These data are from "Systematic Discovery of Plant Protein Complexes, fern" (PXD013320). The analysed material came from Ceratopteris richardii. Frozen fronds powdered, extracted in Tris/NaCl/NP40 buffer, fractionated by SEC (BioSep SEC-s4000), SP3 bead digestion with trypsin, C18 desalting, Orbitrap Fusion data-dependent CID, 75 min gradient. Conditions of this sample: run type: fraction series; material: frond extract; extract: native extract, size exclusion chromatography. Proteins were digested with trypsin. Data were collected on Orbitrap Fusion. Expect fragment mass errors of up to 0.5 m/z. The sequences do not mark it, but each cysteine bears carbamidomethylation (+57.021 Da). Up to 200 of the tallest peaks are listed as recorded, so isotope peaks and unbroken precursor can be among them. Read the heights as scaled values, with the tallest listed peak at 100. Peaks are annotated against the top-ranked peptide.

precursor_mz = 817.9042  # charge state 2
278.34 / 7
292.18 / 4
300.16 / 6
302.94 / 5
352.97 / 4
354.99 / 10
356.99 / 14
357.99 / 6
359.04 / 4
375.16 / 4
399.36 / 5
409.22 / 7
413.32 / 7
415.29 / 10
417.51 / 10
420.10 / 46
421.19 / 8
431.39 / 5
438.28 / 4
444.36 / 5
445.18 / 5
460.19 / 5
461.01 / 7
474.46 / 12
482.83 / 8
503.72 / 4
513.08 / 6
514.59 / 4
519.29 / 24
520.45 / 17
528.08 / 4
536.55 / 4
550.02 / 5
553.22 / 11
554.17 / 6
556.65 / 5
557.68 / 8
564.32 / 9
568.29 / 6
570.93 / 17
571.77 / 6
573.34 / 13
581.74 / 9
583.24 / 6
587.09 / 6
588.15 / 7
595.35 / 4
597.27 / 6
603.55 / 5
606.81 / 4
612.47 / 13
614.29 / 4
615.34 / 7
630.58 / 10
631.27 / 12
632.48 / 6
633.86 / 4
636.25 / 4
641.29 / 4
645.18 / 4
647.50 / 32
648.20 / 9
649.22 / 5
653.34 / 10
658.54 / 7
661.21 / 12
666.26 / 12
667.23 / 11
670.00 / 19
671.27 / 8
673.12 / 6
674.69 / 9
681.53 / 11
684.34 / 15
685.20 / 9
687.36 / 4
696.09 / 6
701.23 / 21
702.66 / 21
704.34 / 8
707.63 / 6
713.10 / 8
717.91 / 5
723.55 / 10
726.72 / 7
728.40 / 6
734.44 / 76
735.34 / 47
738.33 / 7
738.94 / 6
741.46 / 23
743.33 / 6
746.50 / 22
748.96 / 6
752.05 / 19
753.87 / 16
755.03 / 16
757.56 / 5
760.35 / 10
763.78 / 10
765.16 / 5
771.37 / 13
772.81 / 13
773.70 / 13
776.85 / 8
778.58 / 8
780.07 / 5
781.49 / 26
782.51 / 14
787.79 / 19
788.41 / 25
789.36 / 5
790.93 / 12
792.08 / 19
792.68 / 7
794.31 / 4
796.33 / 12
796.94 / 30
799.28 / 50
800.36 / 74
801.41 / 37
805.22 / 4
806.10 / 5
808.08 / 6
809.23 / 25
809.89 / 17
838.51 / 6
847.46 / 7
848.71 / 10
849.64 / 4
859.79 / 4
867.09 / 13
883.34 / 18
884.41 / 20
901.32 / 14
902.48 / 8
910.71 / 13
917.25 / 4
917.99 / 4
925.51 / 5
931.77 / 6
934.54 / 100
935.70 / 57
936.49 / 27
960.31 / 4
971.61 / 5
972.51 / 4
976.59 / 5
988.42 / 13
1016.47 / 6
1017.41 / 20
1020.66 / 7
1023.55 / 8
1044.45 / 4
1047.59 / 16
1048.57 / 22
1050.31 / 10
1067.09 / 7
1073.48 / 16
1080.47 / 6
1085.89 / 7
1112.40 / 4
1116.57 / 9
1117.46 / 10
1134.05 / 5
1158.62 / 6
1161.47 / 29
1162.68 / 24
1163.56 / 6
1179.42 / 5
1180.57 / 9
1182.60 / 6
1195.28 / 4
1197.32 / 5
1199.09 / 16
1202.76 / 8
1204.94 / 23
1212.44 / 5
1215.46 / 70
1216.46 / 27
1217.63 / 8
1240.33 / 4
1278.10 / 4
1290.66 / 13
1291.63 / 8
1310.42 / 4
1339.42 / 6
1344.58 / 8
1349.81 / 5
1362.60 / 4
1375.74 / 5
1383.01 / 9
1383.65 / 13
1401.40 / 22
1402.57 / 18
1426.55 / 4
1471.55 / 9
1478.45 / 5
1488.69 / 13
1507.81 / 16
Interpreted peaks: 420.10 = y3 +WSK | 519.29 = y4 +V | 647.50 = y5 +Q | 734.44 = y6 +S | 847.46 = y7 +L | 934.54 = y8 +S | 1047.59 = y9 +L | 1161.47 = y10 +N | 1290.66 = y11 +E | 681.53 = y12^2 +A | 588.15 = b6 | 701.23 = b7 +L | 788.41 = b8 +S | 901.32 = b9 +L | 988.42 = b10 +S | 1116.57 = b11 +Q | 1215.46 = b12 +V | 1488.69 = b14 +WS | 684.34 = b7-NH3 | 771.37 = b8-NH3 | 883.34 = b9-H2O | 884.41 = b9-NH3 | 1383.65 = b13-H2O | 1471.55 = b14-NH3 | 421.19 = y3+i | 685.20 = b7-NH3+i | 735.34 = y6+i | 789.36 = b8+i | 902.48 = b9+i | 935.70 = y8+i | 1216.46 = b12+i | 1291.63 = y11+i
Suggested sequence: SGEAENLSLSQVWSK, probability 99%
Modified residues: none; Explained intensity: 33%; Neutral mass: 1633.794 Da